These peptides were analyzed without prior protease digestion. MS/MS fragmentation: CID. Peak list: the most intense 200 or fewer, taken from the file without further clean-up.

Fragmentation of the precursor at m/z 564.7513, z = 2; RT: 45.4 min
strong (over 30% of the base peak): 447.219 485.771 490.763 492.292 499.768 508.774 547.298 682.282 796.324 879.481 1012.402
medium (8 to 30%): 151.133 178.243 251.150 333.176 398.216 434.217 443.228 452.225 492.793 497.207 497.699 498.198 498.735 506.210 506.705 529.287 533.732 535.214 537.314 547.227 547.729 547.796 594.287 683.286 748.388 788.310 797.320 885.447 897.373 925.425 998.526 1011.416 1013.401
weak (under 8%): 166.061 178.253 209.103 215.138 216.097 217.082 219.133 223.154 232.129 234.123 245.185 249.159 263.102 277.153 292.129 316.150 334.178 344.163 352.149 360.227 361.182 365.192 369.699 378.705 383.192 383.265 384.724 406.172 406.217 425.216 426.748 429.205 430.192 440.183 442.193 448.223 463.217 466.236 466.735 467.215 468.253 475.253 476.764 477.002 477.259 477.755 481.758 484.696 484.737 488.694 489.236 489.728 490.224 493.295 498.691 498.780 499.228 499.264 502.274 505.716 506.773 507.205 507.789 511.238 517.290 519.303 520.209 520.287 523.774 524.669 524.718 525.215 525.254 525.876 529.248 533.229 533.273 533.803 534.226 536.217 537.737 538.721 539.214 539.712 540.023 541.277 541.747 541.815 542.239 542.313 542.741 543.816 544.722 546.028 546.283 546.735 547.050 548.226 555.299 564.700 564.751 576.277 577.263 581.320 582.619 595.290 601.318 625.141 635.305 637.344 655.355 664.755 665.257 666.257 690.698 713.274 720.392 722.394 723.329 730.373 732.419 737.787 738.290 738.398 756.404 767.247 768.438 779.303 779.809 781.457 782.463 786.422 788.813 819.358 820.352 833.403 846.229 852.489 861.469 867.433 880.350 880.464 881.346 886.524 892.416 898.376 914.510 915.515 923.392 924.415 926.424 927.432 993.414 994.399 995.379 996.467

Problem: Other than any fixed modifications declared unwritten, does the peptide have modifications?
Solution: No, none.

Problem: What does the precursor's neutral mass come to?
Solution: Taking the proton mass 1.00728 off the m/z and then multiplying by 2 gives 1127.488 Da.

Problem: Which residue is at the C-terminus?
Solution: V, valine.

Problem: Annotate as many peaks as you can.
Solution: 682.282 [b5], 796.324 [b6], 447.219 [y4], 535.214 [b4], 333.176 [y3], 594.287 [y5], 683.286 [b5 M+1], 897.373 [b7], 1011.416 [b8], 797.320 [b6 M+1], 292.129 [b2], 429.205 [y4-H2O], 819.358 [y7-H2O], 430.192 [y4-NH3], 779.303 [b6-NH3], 898.376 [b7 M+1], 880.350 [b7-NH3], 665.257 [b5-NH3], 232.129 [y2], 820.352 [y7-NH3], 577.263 [y5-NH3], 448.223 [y4 M+1], 595.290 [y5 M+1], 576.277 [y5-H2O], 536.217 [b4 M+1], 723.329 [y6], 406.172 [b3], 564.751 [parent(2+)], 316.150 [y3-NH3], 334.178 [y3 M+1], 881.346 [b7-NH3 M+1], 666.257 [b5-NH3 M+1]

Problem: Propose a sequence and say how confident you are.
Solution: YQNEFNTNV (high)
Looks chimeric with: IHFKETEIL (2+), giving 245.185 [y2], 251.150 [b2], 398.216 [b3], 655.355 [b5], 756.404 [b6], 879.481 [y7], 885.447 [b7], 998.526 [b8]